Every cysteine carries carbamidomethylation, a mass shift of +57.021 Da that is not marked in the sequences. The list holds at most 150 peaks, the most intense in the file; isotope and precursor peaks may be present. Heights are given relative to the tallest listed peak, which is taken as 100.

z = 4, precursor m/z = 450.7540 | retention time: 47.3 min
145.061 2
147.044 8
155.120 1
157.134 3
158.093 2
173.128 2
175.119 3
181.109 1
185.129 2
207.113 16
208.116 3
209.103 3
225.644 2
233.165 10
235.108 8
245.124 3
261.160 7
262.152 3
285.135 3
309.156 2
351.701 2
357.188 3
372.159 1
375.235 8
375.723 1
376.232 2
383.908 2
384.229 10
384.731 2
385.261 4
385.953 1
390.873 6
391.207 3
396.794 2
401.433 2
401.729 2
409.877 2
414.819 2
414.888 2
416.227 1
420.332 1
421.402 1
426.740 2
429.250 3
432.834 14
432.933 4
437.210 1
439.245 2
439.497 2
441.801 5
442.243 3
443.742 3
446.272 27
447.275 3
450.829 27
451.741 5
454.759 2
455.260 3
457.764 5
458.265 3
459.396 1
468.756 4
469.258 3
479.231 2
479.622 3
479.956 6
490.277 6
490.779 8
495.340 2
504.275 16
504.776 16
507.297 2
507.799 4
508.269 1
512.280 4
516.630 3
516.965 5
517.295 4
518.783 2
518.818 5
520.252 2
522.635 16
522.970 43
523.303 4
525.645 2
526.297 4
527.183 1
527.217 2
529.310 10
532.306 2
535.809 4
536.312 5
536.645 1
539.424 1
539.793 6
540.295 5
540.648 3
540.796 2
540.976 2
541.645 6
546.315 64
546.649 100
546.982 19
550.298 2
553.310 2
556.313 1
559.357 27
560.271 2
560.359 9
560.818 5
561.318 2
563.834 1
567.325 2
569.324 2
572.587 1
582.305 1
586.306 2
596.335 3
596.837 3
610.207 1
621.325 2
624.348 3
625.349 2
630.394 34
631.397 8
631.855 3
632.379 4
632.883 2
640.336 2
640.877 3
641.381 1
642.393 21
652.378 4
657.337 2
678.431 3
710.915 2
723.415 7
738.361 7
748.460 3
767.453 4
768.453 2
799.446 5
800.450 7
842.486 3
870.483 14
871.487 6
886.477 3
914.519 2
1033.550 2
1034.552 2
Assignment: YAERPIGVFHALAISR, 99%
PTMs: none
Molecular formula: C83H130N24O21
Precursor error: +1.5 ppm
Matched intensity: 49%
Protein: Arginine decarboxylase (TGME49_280700, A0A125YK43)
Species: Toxoplasma gondii
Annotation: y1-NH3 at 158.093, y1 at 175.119, a2 at 207.113, a2 isotope at 208.116, b2 at 235.108, y2-NH3 at 245.124, y2 at 262.152, b5(2+) at 309.156, b6-NH3(2+) at 357.188, y3 at 375.235, y7(2+) at 384.229, y7(2+) isotope at 384.731, b10(3+) at 390.873, b10(3+) isotope at 391.207, y4-NH3 at 429.250, b8(2+) at 443.742, y4 at 446.272, y4 isotope at 447.275, y8(2+) at 457.764, y8(2+) isotope at 458.265, internal-FHAL at 469.258, y13(3+) at 479.622, y9(2+) at 507.297, b9-H2O(2+) at 508.269, b4 at 520.252, y14(3+) at 522.635, y10(2+) at 535.809, y10(2+) isotope at 536.312, y15(3+) at 546.315, y15(3+) isotope at 546.649, y15(3+) 2nd isotope at 546.982, y5 at 559.357, y5 isotope at 560.359, b11(2+) at 621.325, y6 at 630.394, y6 isotope at 631.397, y12(2+) at 640.877, y12(2+) isotope at 641.381, y7 at 767.453, y7 isotope at 768.453, b8 at 886.477, y8 at 914.519, b9 at 1033.550, b9 isotope at 1034.552

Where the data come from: The origin of the sample is Toxoplasma gondii ME49. Recorded for this sample: extract: streptavidin enrichment of biotinylated proteins, in-gel tryptic digest. Peptides were generated by digestion with trypsin.